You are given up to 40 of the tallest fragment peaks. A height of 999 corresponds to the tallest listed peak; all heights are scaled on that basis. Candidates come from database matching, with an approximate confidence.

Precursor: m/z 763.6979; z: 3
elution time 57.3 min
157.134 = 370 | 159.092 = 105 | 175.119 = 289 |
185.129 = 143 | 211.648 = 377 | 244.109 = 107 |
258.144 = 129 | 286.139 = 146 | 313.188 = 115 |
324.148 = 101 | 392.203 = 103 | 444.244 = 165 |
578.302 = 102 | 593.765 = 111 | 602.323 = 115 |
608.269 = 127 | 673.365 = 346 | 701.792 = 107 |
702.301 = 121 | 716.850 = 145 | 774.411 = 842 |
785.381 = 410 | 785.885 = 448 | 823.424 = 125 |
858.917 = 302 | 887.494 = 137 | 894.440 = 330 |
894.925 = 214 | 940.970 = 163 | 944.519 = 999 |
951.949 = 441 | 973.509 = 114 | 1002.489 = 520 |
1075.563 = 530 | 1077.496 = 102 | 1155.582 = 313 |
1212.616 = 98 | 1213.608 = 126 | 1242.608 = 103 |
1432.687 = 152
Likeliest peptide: DGLTDAFHGYHMGITAENIAR (prob. 99%)
Mods: none | Molecular formula: C99H149N29O32S | Calculated monoisotopic mass: 2288.0644 Da | Error: +3.3 ppm | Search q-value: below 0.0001 | From protein: Beta-ketothiolase (phbA-1, Q57BB0) | Location: 148-168 | Observed mass: 2288.072 Da | Order not shown by the fragments: D1-L3, G9-Y10, E17-A20
Marked peaks:
int(IA-CO): 157.13
y1: 175.12
int(IA): 185.13
a3: 258.14
b3: 286.14
y8²⁺: 444.24
y5: 602.32
y6: 673.37
b13²⁺: 701.79
b7-H2O: 702.30
y13²⁺: 716.85
y7: 774.41
y14²⁺: 785.38
y14²⁺ isotope: 785.89
y15²⁺: 858.92
y8: 887.49
y16²⁺: 894.44
y9: 944.52
y17²⁺: 951.95
y18²⁺: 1002.49
y10: 1075.56
y11: 1212.62
y13: 1432.69

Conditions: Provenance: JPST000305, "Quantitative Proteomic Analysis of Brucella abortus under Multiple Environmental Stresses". The material is from Brucella abortus. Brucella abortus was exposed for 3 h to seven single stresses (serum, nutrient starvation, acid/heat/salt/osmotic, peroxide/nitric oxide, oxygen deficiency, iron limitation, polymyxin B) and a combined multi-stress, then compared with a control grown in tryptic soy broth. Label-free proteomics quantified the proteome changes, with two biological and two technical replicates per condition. The sample: strain: 104-M; material: cells. Digestion: trypsin. Instrument used: Q Exactive.